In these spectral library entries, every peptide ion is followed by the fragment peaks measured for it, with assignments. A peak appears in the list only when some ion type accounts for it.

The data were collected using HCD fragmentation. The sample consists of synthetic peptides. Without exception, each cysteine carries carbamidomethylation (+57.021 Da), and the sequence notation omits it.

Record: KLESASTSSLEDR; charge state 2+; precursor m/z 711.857
<peak mz="175.1190" i="389"/> [y1]; <peak mz="242.1857" i="391"/> [b2]; <peak mz="290.1447" i="375"/> [y2]; <peak mz="371.2283" i="128"/> [b3]; <peak mz="529.2971" i="401"/> [b5];
<peak mz="647.8043" i="117"/> [y12++]; <peak mz="702.8575" i="999"/> [prec-H2O++]; <peak mz="706.3399" i="211"/> [y6]; <peak mz="807.3820" i="167"/> [y7]; <peak mz="894.4131" i="710"/> [y8];
<peak mz="965.4515" i="281"/> [y9]; <peak mz="1052.4886" i="570"/> [y10]; <peak mz="1133.5693" i="209"/> [b11]; <peak mz="1181.5272" i="856"/> [y11]; <peak mz="1248.5951" i="270"/> [b12];
<peak mz="1294.6169" i="803"/> [y12]
P(correct): 0.99